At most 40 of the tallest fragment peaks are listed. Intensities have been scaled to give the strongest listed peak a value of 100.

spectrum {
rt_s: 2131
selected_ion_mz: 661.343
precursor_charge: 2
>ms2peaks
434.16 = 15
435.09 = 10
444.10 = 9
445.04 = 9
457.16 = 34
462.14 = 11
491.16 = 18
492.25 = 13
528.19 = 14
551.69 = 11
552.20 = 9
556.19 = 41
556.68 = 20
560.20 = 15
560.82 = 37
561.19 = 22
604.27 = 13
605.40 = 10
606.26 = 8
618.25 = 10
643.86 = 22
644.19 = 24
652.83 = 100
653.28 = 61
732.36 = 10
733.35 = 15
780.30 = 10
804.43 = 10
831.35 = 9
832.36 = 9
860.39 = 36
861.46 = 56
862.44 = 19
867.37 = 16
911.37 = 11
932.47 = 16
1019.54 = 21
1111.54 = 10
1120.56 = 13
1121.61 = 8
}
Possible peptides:
1. AMTSAGAQLGSISK - 0.90
Elemental formula: C54H96N16O20S
Theoretical neutral mass: 1320.6708 Da
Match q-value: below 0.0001
Residues the ladder does not order: A1-M2, T3-A5, G6-A7, S11-K14
What each peak is:
m/z 434.16: y4
m/z 444.10: b5-H2O
m/z 462.14: b5
m/z 491.16: y5
m/z 560.20: y12++
m/z 604.27: y6
m/z 653.28: prec-NH3++
m/z 732.36: y7
m/z 831.35: b9
m/z 860.39: y9

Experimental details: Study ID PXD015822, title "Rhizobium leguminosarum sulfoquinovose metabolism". Species sampled: Rhizobium cf. leguminosarum. The sample: material: whole cell lysate; treatment: sulfoquinovose. Digestion was done with trypsin. Mass spectrometer LTQ Orbitrap Elite, fragmentation CID. Low-resolution MS/MS; allow 0.5 m/z on fragment masses.